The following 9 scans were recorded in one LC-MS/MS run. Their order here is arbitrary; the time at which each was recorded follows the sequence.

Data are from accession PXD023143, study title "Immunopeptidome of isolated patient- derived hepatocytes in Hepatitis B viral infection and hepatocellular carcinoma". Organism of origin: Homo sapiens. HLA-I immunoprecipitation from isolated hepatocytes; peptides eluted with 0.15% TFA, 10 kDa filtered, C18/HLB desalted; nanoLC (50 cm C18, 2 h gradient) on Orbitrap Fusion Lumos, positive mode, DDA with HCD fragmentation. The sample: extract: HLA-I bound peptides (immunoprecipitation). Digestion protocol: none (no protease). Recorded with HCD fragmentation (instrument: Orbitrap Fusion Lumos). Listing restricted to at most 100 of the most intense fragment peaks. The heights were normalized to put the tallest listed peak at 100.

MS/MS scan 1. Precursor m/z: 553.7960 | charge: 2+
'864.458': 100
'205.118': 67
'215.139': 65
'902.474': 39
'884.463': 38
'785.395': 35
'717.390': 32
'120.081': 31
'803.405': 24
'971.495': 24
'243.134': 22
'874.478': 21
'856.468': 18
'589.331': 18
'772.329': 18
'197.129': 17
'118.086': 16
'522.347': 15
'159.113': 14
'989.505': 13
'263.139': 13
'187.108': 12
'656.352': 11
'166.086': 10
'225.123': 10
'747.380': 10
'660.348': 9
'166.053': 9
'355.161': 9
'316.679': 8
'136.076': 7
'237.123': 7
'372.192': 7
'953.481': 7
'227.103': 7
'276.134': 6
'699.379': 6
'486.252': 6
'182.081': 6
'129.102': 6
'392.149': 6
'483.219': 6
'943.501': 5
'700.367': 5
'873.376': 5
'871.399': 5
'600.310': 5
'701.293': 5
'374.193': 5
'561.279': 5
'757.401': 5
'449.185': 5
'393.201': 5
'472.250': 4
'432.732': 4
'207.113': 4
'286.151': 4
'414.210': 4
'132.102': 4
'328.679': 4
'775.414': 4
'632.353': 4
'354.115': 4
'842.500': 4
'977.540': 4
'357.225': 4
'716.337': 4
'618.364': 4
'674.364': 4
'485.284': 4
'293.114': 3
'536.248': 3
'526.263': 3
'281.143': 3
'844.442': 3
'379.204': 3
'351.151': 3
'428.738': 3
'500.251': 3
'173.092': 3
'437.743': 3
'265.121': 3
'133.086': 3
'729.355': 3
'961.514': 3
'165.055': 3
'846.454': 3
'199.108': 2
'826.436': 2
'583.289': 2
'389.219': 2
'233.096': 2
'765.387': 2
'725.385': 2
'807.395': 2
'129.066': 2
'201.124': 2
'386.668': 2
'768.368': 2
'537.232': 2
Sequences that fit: {"ELFQREVSV": "99%"}
Peak annotations: 118.086 = y1, 120.081 = imm(F), 187.108 = y2-H2O, 205.118 = y2, 215.139 = a2, 225.123 = b2-H2O, 243.134 = b2, 276.134 = internal-FQ, 286.151 = internal-RE, 328.679 = b5-H2O^2, 372.192 = b3-H2O, 389.219 = internal-LFQ, 393.201 = b6-H2O^2, 414.210 = internal-QRE, 432.732 = y7^2, 472.250 = internal-REVS, 486.252 = b8-H2O^2, 500.251 = b4-H2O, 561.279 = internal-FQRE, 589.331 = y5, 656.352 = b5-H2O, 674.364 = b5, 699.379 = y6-H2O, 700.367 = y6-NH3, 717.390 = y6, 775.414 = a6, 785.395 = b6-H2O, 803.405 = b6, 846.454 = y7-H2O, 864.458 = y7, 874.478 = a7, 884.463 = b7-H2O, 902.474 = b7, 961.514 = a8, 971.495 = b8-H2O, 977.540 = y8, 989.505 = b8
RT (min): 57.1

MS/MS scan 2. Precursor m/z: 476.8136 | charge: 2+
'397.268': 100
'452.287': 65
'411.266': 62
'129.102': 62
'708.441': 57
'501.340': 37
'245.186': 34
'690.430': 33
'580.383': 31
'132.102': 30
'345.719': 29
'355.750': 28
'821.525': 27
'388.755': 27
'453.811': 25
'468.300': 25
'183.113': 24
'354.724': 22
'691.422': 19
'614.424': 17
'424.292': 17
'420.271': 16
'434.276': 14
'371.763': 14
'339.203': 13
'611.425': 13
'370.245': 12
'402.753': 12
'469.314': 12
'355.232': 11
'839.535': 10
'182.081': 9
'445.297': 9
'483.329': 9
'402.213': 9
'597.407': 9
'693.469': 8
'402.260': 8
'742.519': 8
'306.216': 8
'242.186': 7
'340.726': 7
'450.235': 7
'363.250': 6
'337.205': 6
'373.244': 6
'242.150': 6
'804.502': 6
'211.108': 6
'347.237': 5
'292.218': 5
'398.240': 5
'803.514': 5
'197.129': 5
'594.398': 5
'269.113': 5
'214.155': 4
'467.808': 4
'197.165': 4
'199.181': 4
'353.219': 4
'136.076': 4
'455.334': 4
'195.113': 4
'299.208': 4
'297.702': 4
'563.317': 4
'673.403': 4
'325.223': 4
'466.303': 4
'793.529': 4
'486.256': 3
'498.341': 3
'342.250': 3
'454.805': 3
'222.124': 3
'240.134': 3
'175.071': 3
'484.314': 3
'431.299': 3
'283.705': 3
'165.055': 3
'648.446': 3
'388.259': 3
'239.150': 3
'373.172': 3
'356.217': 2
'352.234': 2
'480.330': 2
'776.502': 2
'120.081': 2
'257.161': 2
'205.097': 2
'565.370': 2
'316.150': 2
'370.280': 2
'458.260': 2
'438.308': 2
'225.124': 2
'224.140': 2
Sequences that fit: {"(-17.03)-QVKIKQLL": "99%"}
Peak annotations: 132.102 = y1, 183.113 = a2, 211.108 = b2, 214.155 = internal-QL-CO, 242.150 = internal-QL, 242.186 = internal-KI, 245.186 = y2, 257.161 = internal-KQ, 339.203 = b3, 345.719 = b6-H2O^2, 354.724 = b6^2, 355.232 = y3-H2O, 356.217 = y3-NH3, 363.250 = y6-NH3^2, 370.245 = internal-IKQ, 370.280 = internal-KIK, 371.763 = y6^2, 373.244 = y3, 402.260 = b7-H2O^2, 402.753 = b7-NH3^2, 411.266 = b7^2, 424.292 = a4, 434.276 = b4-H2O, 452.287 = b4, 467.808 = prec-H2O^2, 468.300 = prec-NH3^2, 483.329 = y4-H2O, 484.314 = y4-NH3, 498.341 = internal-KIKQ, 501.340 = y4, 580.383 = b5, 614.424 = y5, 690.430 = b6-H2O, 708.441 = b6, 742.519 = y6, 793.529 = a7, 803.514 = b7-H2O, 804.502 = b7-NH3, 821.525 = b7
RT (min): 65.1

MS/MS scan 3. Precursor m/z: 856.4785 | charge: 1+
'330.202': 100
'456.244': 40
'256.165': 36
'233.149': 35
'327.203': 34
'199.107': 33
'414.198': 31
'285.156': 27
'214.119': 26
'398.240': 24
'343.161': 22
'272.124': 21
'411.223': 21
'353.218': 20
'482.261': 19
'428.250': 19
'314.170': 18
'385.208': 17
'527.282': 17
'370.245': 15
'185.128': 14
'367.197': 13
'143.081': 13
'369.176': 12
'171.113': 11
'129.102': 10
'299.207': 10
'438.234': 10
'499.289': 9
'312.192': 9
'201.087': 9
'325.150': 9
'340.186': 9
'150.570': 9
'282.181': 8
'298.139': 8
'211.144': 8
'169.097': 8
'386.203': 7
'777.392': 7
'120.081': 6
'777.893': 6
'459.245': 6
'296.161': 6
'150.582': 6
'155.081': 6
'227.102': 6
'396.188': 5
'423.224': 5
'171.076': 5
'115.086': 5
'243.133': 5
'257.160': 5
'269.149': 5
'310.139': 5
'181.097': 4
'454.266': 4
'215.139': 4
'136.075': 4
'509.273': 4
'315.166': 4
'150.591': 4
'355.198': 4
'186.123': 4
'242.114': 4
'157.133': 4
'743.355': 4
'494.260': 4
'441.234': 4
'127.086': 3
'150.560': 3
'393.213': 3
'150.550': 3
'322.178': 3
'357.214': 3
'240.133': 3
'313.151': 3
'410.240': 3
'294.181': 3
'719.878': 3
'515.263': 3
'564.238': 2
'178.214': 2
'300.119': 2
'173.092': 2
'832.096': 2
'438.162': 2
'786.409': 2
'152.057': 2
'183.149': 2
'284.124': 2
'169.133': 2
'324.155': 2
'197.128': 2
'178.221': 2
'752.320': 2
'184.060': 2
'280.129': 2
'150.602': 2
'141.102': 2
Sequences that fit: {"LAAAAEPTL": "99%"}
Peak annotations: 157.133 = a2, 185.128 = b2, 214.119 = internal-AAA, 215.139 = y2-H2O, 233.149 = y2, 256.165 = b3, 272.124 = internal-AAE, 280.129 = internal-AEP-H2O, 285.156 = internal-AAAA, 298.139 = internal-AEP, 299.207 = a4, 312.192 = y3-H2O, 327.203 = b4, 330.202 = y3, 343.161 = internal-AAAE, 369.176 = internal-AAEP, 370.245 = a5, 398.240 = b5, 441.234 = y4-H2O, 459.245 = y4, 499.289 = a6, 509.273 = b6-H2O, 527.282 = b6
RT (min): 56.3

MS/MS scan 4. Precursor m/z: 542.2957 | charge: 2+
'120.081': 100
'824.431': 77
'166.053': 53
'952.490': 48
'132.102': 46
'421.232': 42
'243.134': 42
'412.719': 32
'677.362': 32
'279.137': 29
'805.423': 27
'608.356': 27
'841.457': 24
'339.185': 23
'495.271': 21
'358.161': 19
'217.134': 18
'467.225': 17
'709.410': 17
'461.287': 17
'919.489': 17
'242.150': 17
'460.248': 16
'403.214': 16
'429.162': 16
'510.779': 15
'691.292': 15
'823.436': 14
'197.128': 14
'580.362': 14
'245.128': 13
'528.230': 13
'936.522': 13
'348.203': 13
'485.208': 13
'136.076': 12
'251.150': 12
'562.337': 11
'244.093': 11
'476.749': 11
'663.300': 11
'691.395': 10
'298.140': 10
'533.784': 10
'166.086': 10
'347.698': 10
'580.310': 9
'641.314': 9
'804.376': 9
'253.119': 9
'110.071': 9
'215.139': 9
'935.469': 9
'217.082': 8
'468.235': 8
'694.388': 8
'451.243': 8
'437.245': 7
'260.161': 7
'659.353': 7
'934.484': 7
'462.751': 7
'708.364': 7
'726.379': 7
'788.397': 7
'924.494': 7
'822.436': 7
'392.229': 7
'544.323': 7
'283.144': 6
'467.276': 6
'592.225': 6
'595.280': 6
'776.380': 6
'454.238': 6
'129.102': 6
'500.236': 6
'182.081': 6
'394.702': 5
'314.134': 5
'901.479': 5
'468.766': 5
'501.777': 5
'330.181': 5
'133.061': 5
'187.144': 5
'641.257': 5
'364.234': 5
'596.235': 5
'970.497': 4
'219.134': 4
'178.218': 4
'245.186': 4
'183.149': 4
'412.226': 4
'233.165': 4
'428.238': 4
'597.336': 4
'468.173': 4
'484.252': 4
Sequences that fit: {"FPIHLTDQL": "99%"}
Peak annotations: 110.071 = imm(H), 120.081 = imm(F), 132.102 = y1, 187.144 = internal-LT-CO, 197.128 = internal-LT-H2O, 215.139 = internal-LT, 217.082 = internal-TD, 217.134 = a2, 242.150 = y2-H2O, 243.134 = y2-NH3, 244.093 = internal-DQ, 245.128 = b2, 251.150 = internal-IH, 260.161 = y2, 348.203 = internal-PIH, 358.161 = y3-NH3, 364.234 = internal-IHL, 412.719 = b7^2, 460.248 = y8-NH3^2, 461.287 = internal-PIHL, 467.225 = internal-HLTD, 467.276 = a4, 468.235 = b8-NH3^2, 468.766 = y8^2, 476.749 = b8^2, 495.271 = b4, 533.784 = prec-NH3^2, 562.337 = internal-PIHLT, 580.362 = a5, 608.356 = b5, 677.362 = internal-PIHLTD, 691.395 = b6-H2O, 708.364 = y6-H2O, 709.410 = b6, 726.379 = y6, 822.436 = y7-NH3, 824.431 = b7, 919.489 = y8-NH3, 924.494 = a8, 934.484 = b8-H2O, 935.469 = b8-NH3, 936.522 = y8, 952.490 = b8
RT (min): 72.9

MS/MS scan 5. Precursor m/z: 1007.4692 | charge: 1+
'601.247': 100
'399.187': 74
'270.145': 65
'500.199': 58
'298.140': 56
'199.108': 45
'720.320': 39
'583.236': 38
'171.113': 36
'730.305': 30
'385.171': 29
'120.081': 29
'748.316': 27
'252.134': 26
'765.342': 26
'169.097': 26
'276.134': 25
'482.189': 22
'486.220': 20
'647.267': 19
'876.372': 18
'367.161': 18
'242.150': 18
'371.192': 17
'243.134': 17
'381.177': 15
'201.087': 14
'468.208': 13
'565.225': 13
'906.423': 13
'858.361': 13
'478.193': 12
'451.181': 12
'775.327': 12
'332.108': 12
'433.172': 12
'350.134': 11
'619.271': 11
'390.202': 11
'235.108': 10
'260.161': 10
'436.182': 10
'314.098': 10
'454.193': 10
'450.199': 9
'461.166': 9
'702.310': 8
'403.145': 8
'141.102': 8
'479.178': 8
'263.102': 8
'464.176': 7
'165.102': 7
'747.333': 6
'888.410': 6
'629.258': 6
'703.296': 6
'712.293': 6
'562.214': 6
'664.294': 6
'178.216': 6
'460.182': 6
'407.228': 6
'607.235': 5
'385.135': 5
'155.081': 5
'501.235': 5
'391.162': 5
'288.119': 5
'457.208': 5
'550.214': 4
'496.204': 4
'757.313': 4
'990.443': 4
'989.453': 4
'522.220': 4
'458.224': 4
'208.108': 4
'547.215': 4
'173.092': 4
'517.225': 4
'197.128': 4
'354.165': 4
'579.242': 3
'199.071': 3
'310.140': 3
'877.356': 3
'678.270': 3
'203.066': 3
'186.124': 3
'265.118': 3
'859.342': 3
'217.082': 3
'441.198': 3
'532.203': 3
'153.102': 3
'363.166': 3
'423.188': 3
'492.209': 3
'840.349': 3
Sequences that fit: {"TPAESDFQL": "99%"}
Peak annotations: 120.081 = imm(F), 141.102 = internal-PA-CO, 169.097 = internal-PA, 171.113 = a2, 173.092 = internal-AE-CO, 199.071 = internal-ES-H2O, 199.108 = b2, 201.087 = internal-AE, 203.066 = internal-SD, 217.082 = internal-ES, 235.108 = internal-DF-CO, 242.150 = a3, 260.161 = y2, 263.102 = internal-DF, 270.145 = b3, 276.134 = internal-FQ, 288.119 = internal-AES, 298.140 = internal-PAE, 314.098 = internal-ESD-H2O, 332.108 = internal-ESD, 350.134 = internal-SDF, 371.192 = a4, 381.177 = b4-H2O, 385.171 = internal-PAES, 391.162 = internal-DFQ, 399.187 = b4, 403.145 = internal-AESD, 407.228 = y3, 458.224 = a5, 468.208 = b5-H2O, 478.193 = internal-SDFQ, 479.178 = internal-ESDF, 486.220 = b5, 500.199 = internal-PAESD, 583.236 = b6-H2O, 601.247 = b6, 647.267 = internal-PAESDF, 720.320 = y6-H2O, 730.305 = b7-H2O, 748.316 = b7, 858.361 = b8-H2O, 859.342 = b8-NH3, 876.372 = b8, 888.410 = y8-H2O, 906.423 = y8, 989.453 = prec-H2O, 990.443 = prec-NH3
RT (min): 65.9

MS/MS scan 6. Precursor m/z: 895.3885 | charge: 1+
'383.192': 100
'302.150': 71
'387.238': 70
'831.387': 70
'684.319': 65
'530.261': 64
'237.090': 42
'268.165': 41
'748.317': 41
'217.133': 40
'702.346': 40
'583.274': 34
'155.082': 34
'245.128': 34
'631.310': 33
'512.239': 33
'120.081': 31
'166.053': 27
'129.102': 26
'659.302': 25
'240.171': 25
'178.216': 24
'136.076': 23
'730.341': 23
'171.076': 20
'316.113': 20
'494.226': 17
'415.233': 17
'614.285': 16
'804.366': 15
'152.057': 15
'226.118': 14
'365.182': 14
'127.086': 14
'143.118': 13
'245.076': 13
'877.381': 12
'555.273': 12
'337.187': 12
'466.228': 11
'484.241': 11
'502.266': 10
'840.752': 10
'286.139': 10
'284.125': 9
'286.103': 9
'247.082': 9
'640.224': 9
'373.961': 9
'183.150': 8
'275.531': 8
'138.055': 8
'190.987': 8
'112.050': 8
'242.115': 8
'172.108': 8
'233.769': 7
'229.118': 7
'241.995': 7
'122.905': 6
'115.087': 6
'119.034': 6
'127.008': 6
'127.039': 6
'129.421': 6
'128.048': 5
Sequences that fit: {"FPGIDEAM(+15.99)": "99%"}
Peak annotations: 120.081 = imm(F), 166.053 = y1, 217.133 = a2, 237.090 = y2, 245.128 = b2, 268.165 = internal-PGI, 286.139 = internal-GID, 302.150 = b3, 316.113 = internal-DEA, 383.192 = internal-PGID, 387.238 = a4, 415.233 = b4, 502.266 = a5, 512.239 = internal-PGIDE, 530.261 = b5, 583.274 = internal-PGIDEA, 631.310 = a6, 659.302 = b6, 684.319 = y7-CH4SO, 702.346 = a7, 730.341 = b7, 748.317 = y7, 831.387 = prec-CH4SO, 877.381 = prec-H2O
RT (min): 58.6

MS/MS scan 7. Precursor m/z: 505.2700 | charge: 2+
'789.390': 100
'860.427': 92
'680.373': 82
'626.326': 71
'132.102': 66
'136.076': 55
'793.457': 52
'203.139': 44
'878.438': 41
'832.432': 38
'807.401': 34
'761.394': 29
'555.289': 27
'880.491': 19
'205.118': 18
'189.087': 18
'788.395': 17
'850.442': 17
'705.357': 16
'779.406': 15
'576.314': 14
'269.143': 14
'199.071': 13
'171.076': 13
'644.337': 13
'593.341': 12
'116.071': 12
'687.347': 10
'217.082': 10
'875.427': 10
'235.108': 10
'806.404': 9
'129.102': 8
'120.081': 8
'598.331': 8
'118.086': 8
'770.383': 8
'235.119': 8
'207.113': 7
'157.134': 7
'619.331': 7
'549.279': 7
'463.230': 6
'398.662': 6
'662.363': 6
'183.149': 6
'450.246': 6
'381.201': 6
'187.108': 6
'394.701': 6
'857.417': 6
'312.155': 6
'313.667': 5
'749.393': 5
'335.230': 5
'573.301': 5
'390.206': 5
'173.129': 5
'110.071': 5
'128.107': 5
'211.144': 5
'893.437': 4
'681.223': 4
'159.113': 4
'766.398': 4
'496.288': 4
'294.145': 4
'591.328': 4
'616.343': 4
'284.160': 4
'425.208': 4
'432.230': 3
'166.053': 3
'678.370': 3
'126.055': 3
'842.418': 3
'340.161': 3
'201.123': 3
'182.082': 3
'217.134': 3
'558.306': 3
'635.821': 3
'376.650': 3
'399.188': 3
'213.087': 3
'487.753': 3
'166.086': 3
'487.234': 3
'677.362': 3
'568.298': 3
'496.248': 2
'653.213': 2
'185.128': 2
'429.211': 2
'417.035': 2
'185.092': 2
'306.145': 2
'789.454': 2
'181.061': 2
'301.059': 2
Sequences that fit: {"ESISRAYAL": "99%"}
Peak annotations: 132.102 = y1, 136.076 = imm(Y), 173.129 = internal-SI-CO, 185.128 = y2-H2O, 189.087 = a2, 199.071 = b2-H2O, 201.123 = internal-SI, 203.139 = y2, 207.113 = internal-AY-CO, 217.082 = b2, 235.108 = internal-AY, 306.145 = internal-AYA, 312.155 = b3-H2O, 313.667 = b6-H2O^2, 399.188 = b4-H2O, 555.289 = b5-H2O, 573.301 = b5, 576.314 = y5-NH3, 593.341 = y5, 616.343 = a6, 626.326 = b6-H2O, 644.337 = b6, 662.363 = y6-H2O, 680.373 = y6, 779.406 = a7, 789.390 = b7-H2O, 793.457 = y7, 807.401 = b7, 850.442 = a8, 860.427 = b8-H2O, 878.438 = b8, 880.491 = y8
RT (min): 51.2

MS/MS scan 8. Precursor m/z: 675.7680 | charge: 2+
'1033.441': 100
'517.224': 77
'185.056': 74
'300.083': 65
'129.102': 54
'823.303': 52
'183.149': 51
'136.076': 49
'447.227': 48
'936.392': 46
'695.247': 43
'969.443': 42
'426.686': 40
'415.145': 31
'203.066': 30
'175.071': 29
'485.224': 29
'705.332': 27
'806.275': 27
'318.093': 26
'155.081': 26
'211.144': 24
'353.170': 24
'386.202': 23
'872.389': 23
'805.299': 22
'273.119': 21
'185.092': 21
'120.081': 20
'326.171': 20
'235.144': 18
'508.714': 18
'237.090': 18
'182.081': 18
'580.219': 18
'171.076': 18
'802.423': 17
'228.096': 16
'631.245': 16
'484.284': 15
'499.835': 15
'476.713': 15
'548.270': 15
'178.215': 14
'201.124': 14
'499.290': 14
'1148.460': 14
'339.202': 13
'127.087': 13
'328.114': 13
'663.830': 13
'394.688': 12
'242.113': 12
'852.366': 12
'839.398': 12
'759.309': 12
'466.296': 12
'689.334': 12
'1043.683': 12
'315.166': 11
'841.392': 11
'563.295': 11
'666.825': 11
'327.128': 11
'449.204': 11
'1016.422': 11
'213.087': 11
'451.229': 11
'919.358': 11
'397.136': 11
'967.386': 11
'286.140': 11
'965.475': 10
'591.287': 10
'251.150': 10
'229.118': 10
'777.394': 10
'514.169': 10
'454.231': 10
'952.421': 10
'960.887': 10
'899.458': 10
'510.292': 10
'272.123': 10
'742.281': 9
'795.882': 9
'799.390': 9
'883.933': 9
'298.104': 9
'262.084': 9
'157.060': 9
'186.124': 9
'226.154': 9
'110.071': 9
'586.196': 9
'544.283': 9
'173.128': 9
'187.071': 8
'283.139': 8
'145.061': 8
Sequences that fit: {"DSDPLQDHNM(+15.99)Y": "99%"}
Peak annotations: 110.071 = imm(H), 136.076 = imm(Y), 175.071 = a2, 182.081 = y1, 185.056 = b2-H2O, 203.066 = b2, 300.083 = b3-H2O, 318.093 = b3, 326.171 = internal-DPL, 339.202 = internal-PLQ, 397.136 = b4-H2O, 415.145 = b4, 454.231 = internal-DPLQ, 485.224 = y8-CH4SO^2, 508.714 = y8-NH3^2, 514.169 = internal-DHNM(+15.99), 517.224 = y8^2, 580.219 = y4, 591.287 = internal-PLQDH, 631.245 = y5-CH4SO, 695.247 = y5, 705.332 = internal-PLQDHN, 759.309 = y6-CH4SO, 805.299 = y6-H2O, 806.275 = y6-NH3, 823.303 = y6, 872.389 = y7-CH4SO, 919.358 = y7-NH3, 936.392 = y7, 969.443 = y8-CH4SO, 1016.422 = y8-NH3, 1033.441 = y8, 1148.460 = y9
RT (min): 44.8

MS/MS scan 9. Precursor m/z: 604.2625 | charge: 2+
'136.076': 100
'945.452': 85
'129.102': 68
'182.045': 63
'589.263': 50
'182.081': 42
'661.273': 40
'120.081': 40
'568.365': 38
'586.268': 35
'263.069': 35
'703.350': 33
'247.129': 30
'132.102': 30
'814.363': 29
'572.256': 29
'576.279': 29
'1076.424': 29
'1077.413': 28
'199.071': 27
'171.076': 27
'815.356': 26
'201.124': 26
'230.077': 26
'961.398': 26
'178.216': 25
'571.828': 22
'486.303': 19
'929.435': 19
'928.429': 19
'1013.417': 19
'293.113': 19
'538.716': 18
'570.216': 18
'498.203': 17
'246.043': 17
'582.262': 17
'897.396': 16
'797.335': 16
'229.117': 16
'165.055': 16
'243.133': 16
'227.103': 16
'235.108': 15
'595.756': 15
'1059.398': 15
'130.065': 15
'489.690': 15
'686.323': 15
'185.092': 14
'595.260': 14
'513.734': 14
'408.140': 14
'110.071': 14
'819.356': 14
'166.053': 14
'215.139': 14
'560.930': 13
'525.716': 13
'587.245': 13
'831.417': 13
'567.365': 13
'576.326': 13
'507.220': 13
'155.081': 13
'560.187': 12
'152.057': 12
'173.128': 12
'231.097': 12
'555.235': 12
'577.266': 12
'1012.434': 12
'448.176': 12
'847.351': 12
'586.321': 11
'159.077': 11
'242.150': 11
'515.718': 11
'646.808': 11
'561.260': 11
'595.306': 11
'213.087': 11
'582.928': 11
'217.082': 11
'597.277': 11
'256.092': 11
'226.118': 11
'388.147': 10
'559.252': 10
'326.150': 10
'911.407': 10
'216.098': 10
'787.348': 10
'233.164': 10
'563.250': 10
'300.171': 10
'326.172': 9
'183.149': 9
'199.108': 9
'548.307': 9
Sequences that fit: {"DM(+15.99)NQRWNDL": "99%"}
Peak annotations: 132.102 = y1, 199.071 = b2-CH4SO, 229.117 = y2-H2O, 247.129 = y2, 263.069 = b2, 538.716 = b8^2, 572.256 = internal-RWND, 595.260 = prec-H2O^2, 595.756 = prec-NH3^2, 597.277 = b5-CH4SO, 661.273 = b5, 686.323 = y5-NH3, 703.350 = y5, 819.356 = a6, 831.417 = y6, 847.351 = b6, 897.396 = b7-CH4SO, 928.429 = y7-NH3, 929.435 = y7-NH3 M+1, 945.452 = y7, 961.398 = b7, 1059.398 = b8-NH3, 1076.424 = b8
RT (min): 52.1